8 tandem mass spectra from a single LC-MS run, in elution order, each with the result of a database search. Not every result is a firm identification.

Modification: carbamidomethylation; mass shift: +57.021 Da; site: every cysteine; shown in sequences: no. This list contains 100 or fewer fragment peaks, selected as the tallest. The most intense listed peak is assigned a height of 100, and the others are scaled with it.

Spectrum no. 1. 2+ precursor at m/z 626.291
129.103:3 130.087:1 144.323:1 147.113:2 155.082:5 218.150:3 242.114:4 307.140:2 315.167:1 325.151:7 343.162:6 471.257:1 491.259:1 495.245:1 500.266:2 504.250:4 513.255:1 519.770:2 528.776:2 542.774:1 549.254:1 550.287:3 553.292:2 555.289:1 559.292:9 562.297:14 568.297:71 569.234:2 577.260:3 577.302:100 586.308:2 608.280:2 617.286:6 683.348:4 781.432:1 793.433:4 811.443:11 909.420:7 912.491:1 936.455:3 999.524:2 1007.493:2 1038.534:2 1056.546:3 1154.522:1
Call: PGSTPSRPSS[+79.9663]AK
How sure: tentative
Competing matches: PGSTPSRPS[+79.9663]SAK (tentative)
Taxon: Homo sapiens
Ion assignments (first sequence): 129.103 = y1-H2O, 130.087 = y1-NH3, 147.113 = y1, 155.082 = b2, 218.150 = y2, 242.114 = b3, 315.167 = a4, 325.151 = b4-H2O, 343.162 = b4, 471.257 = y5-H3PO4, 500.266 = y10-H3PO4²⁺, 504.250 = b11-H3PO4²⁺, 528.776 = y11-H3PO4²⁺, 549.254 = y10²⁺, 569.234 = y5, 577.302 = p-H3PO4²⁺, 617.286 = p-H2O²⁺, 683.348 = b7, 811.443 = y8-H3PO4, 909.420 = y8, 912.491 = y9-H3PO4, 936.455 = b10-H3PO4, 999.524 = y10-H3PO4, 1007.493 = b11-H3PO4, 1056.546 = y11-H3PO4, 1154.522 = y11

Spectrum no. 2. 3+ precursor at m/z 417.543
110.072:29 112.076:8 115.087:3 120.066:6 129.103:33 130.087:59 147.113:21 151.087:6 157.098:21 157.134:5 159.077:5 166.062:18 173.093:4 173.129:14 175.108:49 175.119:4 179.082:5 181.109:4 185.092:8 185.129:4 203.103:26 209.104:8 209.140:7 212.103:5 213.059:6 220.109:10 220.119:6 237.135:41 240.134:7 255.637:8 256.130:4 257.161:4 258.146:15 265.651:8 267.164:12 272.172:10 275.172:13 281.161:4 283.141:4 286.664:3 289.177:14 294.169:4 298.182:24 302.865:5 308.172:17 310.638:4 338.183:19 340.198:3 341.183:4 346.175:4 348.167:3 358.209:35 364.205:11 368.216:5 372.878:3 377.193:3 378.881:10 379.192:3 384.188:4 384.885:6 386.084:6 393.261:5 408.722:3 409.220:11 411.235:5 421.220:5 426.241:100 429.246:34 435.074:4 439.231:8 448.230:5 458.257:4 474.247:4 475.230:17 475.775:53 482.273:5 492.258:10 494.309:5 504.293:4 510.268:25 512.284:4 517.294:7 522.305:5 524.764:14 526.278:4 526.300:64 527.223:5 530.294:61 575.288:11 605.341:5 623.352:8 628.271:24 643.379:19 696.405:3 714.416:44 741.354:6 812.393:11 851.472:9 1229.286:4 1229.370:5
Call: TTVHAITAT[+79.9663]QK
How sure: firm
Explained intensity: 75%; Taxon: Homo sapiens; Order not shown by the fragments: A8-T9
Ion assignments: 110.072 = H immonium, 129.103 = y1-H2O, 130.087 = y1-NH3, 147.113 = y1, 157.134 = int AI-CO, 173.093 = int TA, 175.108 = a2, 181.109 = int HA-CO, 185.092 = b2-H2O, 185.129 = int AI, 203.103 = b2, 209.104 = int HA, 209.140 = int VH-CO, 220.119 = b4²⁺, 237.135 = int VH, 255.637 = b5²⁺, 257.161 = y2-H2O, 258.146 = y2-NH3, 265.651 = y5-H3PO4²⁺, 275.172 = y2, 308.172 = int VHA, 338.183 = int TVH, 358.209 = y3-H3PO4, 384.885 = p-H3PO4³⁺, 409.220 = int TVHA, 411.235 = a4, 421.220 = b4-H2O, 426.241 = y8-H3PO4²⁺, 429.246 = y4-H3PO4, 439.231 = b4, 475.230 = y8²⁺, 475.775 = y9-H3PO4²⁺, 482.273 = a5, 492.258 = b5-H2O, 510.268 = b5, 524.764 = y9²⁺, 526.300 = y10-H3PO4²⁺, 527.223 = y4, 530.294 = y5-H3PO4, 575.288 = y10²⁺, 605.341 = b6-H2O, 623.352 = b6, 628.271 = y5, 643.379 = y6-H3PO4, 714.416 = y7-H3PO4, 741.354 = y6, 812.393 = y7, 851.472 = y8-H3PO4

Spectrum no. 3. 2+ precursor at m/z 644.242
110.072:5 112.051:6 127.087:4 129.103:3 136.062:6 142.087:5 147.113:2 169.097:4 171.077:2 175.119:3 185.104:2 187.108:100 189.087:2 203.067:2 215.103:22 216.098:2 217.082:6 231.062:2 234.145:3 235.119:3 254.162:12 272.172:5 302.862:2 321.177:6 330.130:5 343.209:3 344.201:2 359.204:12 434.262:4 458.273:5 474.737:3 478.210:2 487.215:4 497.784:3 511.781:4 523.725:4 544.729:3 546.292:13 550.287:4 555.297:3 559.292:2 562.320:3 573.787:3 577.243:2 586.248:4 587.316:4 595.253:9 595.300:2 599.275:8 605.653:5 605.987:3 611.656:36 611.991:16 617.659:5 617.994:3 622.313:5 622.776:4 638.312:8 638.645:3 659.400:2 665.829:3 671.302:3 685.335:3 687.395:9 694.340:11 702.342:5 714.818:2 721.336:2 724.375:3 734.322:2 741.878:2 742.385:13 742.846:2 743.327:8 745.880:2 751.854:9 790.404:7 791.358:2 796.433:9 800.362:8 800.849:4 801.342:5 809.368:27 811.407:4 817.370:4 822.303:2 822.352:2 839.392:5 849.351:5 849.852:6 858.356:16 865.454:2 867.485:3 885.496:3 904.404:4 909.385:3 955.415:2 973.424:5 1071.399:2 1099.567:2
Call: TDS[+79.9663]SDDEVSPR
How sure: good
Explained intensity: 14%; Taxon: Homo sapiens; Order not shown by the fragments: T1-D2
Ion assignments: 175.119 = y1, 189.087 = a2, 217.082 = b2, 254.162 = y2-H2O, 272.172 = y2, 359.204 = y3, 458.273 = y4, 487.215 = y9-H3PO4²⁺, 544.729 = y10-H3PO4²⁺, 587.316 = y5, 595.253 = p-H3PO4²⁺, 702.342 = y6, 817.370 = y7, 904.404 = y8, 973.424 = y9-H3PO4, 1071.399 = y9

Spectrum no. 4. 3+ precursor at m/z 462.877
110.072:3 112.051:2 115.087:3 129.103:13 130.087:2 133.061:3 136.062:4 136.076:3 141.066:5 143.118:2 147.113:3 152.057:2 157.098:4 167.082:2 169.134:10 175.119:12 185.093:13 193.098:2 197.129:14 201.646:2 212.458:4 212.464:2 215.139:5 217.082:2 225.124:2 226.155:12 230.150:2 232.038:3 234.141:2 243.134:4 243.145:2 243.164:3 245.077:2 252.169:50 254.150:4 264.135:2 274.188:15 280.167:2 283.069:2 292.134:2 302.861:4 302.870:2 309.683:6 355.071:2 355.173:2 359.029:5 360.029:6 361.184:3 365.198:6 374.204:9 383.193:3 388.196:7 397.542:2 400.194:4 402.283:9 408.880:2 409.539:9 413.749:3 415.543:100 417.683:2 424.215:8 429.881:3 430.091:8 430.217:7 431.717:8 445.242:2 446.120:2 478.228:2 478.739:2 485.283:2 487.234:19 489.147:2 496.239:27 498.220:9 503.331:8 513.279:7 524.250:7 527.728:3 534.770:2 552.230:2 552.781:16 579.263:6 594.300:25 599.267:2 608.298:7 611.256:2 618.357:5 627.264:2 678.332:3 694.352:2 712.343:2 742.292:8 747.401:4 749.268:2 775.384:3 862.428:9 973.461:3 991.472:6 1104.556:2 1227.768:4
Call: TT[+79.9663]IEDEDTKVR
How sure: fair
Competing matches: T[+79.9663]TIEDEDTKVR (speculative)
Taxon: Homo sapiens
Ion assignments (first sequence): 175.119 = y1, 185.093 = b2-H3PO4, 201.646 = y3²⁺, 215.139 = int IE-CO, 217.082 = int DT, 225.124 = int IE-H2O, 230.150 = int TK, 243.134 = int IE, 243.164 = y4-H2O²⁺, 245.077 = int ED, 252.169 = y4²⁺, 274.188 = y2, 283.069 = b2, 309.683 = y5²⁺, 365.198 = y6-H2O²⁺, 374.204 = y6²⁺, 402.283 = y3, 430.217 = p-H3PO4³⁺, 431.717 = y7²⁺, 487.234 = y8-H2O²⁺, 489.147 = int EDED, 496.239 = y8²⁺, 503.331 = y4, 552.781 = y9²⁺, 594.300 = y10-H3PO4²⁺, 618.357 = y5, 747.401 = y6, 862.428 = y7, 973.461 = y8-H2O, 991.472 = y8, 1104.556 = y9

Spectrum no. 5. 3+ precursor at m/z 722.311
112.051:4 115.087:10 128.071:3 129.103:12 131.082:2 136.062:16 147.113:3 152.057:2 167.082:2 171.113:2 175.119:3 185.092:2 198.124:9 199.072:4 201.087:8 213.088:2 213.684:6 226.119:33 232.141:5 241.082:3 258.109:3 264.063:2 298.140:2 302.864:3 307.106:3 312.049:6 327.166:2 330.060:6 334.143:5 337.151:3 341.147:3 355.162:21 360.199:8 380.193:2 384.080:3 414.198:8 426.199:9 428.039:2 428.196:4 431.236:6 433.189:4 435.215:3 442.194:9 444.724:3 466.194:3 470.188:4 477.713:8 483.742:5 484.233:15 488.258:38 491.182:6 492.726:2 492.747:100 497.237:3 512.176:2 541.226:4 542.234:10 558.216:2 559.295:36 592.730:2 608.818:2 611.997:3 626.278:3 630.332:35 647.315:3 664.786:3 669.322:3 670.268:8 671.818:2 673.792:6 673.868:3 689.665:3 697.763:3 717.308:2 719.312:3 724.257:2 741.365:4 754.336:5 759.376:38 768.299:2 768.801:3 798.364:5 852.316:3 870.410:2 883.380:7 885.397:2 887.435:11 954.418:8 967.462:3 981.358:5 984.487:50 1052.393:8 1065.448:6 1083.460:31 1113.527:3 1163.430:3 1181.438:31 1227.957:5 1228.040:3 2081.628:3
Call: S[+79.9663]ESKPDQEAEPQEAAGAQGR
How sure: good
Competing matches: SES[+79.9663]KPDQEAEPQEAAGAQGR (speculative)
Explained intensity: 79%; Taxon: Homo sapiens; Order not shown by the fragments: S1-S3, P5-D6
Ion assignments (first sequence): 175.119 = y1, 185.092 = int PD-CO, 198.124 = int PQ-CO, 199.072 = b2-H3PO4, 201.087 = int EA, 213.088 = int PD, 226.119 = int PQ, 232.141 = y2, 258.109 = int QE, 298.140 = int AEP, 337.151 = int EPQ-H2O, 341.147 = int PDQ, 355.162 = int EPQ, 360.199 = y3, 380.193 = y8²⁺, 384.080 = b3, 414.198 = b4-H3PO4, 426.199 = int AEPQ, 431.236 = y4, 435.215 = y9-H2O²⁺, 442.194 = b8-H3PO4²⁺, 470.188 = int PDQE, 477.713 = b9-H3PO4²⁺, 483.742 = y10-H2O²⁺, 484.233 = y10-NH3²⁺, 488.258 = y5, 491.182 = b8²⁺, 492.747 = y10²⁺, 497.237 = int PQEAA, 512.176 = b4, 541.226 = int PDQEA, 542.234 = b10-H3PO4²⁺, 559.295 = y6, 626.278 = b6-H3PO4, 630.332 = y7, 670.268 = int PDQEAE, 719.312 = b13-H3PO4²⁺, 724.257 = b6, 741.365 = y8-H2O, 754.336 = b7-H3PO4, 759.376 = y8, 768.299 = b13²⁺, 768.801 = b13²⁺+i, 852.316 = b7, 870.410 = y9-NH3, 883.380 = b8-H3PO4, 887.435 = y9, 954.418 = b9-H3PO4, 967.462 = y10-NH3, 981.358 = b8, 984.487 = y10, 1052.393 = b9, 1083.460 = b10-H3PO4, 1113.527 = y11, 1163.430 = b10-H2O, 1181.438 = b10

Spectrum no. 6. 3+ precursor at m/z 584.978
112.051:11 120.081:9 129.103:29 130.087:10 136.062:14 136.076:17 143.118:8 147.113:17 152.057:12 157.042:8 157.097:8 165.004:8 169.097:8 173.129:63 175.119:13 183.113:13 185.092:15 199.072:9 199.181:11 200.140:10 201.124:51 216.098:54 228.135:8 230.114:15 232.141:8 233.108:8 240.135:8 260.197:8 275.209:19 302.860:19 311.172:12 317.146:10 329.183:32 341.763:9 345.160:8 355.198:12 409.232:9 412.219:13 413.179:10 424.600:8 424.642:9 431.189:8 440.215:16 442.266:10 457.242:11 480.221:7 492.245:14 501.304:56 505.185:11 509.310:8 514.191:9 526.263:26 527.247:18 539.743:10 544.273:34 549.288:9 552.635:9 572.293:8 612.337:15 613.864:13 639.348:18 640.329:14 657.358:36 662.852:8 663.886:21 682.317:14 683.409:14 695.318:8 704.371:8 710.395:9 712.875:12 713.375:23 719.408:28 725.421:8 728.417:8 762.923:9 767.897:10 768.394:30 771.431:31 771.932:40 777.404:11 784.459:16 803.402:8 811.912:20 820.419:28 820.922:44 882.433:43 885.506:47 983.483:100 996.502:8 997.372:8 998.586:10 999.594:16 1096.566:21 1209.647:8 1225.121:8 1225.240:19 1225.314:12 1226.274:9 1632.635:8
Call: ISQTNLITTVT[+79.9663]PEKK
How sure: firm
Explained intensity: 66%; Taxon: Homo sapiens; Order not shown by the fragments: T4-N5, T9-V10, P12-E13
Ion assignments: 129.103 = y1-H2O, 130.087 = y1-NH3, 147.113 = y1, 173.129 = a2, 183.113 = b2-H2O, 200.140 = int NL-CO, 201.124 = b2, 216.098 = int SQ, 228.135 = int NL, 230.114 = int QT, 275.209 = y2, 311.172 = b3-H2O, 317.146 = int SQT, 329.183 = b3, 355.198 = int PEK, 412.219 = b4-H2O, 431.189 = int SQTN, 442.266 = int TNLI, 457.242 = int QTNL, 492.245 = y8²⁺, 501.304 = y4, 526.263 = b5-H2O, 527.247 = b5-NH3, 544.273 = b5, 639.348 = b6-H2O, 640.329 = b6-NH3, 657.358 = b6, 663.886 = y12-H3PO4²⁺, 682.317 = y5, 683.409 = y6-H3PO4, 712.875 = y12²⁺, 767.897 = y13-H2O²⁺, 768.394 = y13-NH3²⁺, 771.431 = y14-H3PO4²⁺, 771.932 = y14-H3PO4²⁺+i, 784.459 = y7-H3PO4, 811.912 = y14-NH3²⁺, 820.419 = y14²⁺, 820.922 = y14²⁺+i, 882.433 = y7, 885.506 = y8-H3PO4, 983.483 = y8, 998.586 = y9-H3PO4, 1096.566 = y9, 1209.647 = y10

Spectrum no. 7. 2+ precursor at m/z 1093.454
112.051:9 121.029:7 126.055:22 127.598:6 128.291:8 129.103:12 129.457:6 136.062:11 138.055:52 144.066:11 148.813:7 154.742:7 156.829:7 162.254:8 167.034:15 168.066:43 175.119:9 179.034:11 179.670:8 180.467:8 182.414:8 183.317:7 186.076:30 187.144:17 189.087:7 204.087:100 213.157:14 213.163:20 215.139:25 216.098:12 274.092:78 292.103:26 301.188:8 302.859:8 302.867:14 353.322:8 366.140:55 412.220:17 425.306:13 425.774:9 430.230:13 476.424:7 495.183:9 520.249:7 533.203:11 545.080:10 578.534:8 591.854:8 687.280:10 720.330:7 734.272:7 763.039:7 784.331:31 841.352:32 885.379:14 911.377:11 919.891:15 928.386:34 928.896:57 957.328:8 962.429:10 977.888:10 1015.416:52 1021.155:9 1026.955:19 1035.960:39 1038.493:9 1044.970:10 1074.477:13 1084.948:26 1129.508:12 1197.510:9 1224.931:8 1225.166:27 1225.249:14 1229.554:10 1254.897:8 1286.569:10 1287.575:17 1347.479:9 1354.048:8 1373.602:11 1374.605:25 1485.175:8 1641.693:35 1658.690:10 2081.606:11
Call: TLSQS[+79.9663]SESGTLSSGPPGHTM[+15.9949]E
How sure: tentative
Competing matches: TLSQSS[+79.9663]ESGTLSSGPPGHTM[+15.9949]E (tentative)
Taxon: Homo sapiens
Ion assignments (first sequence): 187.144 = a2, 215.139 = b2, 412.220 = b4-H2O, 430.230 = b4, 533.203 = y4, 687.280 = y6, 720.330 = y7-CH4SO, 784.331 = y7, 841.352 = y8, 928.386 = y9, 1015.416 = y10, 1084.948 = p-NH3²⁺, 1229.554 = y12, 1286.569 = y13, 1373.602 = y14, 1658.690 = y17-H3PO4

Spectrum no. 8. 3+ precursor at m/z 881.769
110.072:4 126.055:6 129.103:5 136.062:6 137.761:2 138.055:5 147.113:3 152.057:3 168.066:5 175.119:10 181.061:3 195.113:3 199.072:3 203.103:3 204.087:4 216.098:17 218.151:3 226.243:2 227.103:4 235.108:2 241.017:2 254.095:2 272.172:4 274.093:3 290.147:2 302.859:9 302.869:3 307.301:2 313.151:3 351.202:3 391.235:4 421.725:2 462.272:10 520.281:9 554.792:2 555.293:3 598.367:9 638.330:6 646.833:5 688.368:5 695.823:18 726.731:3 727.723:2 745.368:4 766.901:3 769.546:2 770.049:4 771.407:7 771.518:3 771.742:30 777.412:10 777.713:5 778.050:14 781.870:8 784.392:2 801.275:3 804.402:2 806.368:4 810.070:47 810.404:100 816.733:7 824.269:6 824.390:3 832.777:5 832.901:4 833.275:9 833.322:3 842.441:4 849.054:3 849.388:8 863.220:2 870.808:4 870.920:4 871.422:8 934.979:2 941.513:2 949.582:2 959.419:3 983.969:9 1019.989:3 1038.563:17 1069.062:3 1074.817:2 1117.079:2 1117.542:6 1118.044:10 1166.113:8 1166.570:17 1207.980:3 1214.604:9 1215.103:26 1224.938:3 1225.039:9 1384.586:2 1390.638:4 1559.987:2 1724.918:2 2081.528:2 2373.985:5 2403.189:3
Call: SQPPPVAPEPGPVPSS[+79.9663]PSQEPPTKR
How sure: good
Explained intensity: 43%; Taxon: Homo sapiens; Order not shown by the fragments: S1-Q2, P5-A7, P8-E9, P10-V13, P14-S16, P17-E20, P21-K24
Ion assignments: 175.119 = y1, 199.072 = b2-NH3, 216.098 = b2, 313.151 = b3, 520.281 = y9²⁺, 554.792 = y10-H3PO4²⁺, 555.293 = y10-H3PO4²⁺+i, 598.367 = y5, 646.833 = y12-H3PO4²⁺, 695.823 = y12²⁺, 777.713 = y22³⁺, 778.050 = y22³⁺+i, 810.070 = y23³⁺, 810.404 = y23³⁺+i, 870.920 = y16²⁺, 934.979 = y18-H3PO4²⁺, 983.969 = y18²⁺, 1117.079 = y22-H3PO4²⁺, 1117.542 = y21²⁺, 1118.044 = y21²⁺+i, 1214.604 = y23²⁺, 1390.638 = y12

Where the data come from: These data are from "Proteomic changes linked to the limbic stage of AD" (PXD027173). Species: Homo sapiens. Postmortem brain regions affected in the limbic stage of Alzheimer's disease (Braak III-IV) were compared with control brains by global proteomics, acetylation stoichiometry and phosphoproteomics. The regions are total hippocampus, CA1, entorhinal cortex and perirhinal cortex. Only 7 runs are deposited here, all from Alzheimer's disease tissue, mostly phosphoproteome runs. Conditions of this sample: material: brain tissue, entorhinal cortex; clinical group: Alzheimer's disease (Braak stage III-IV); extract: Fe(III)-IMAC phosphopeptide enrichment. Protein cleavage by trypsin. Instrument and fragmentation method: Q Exactive HF, HCD.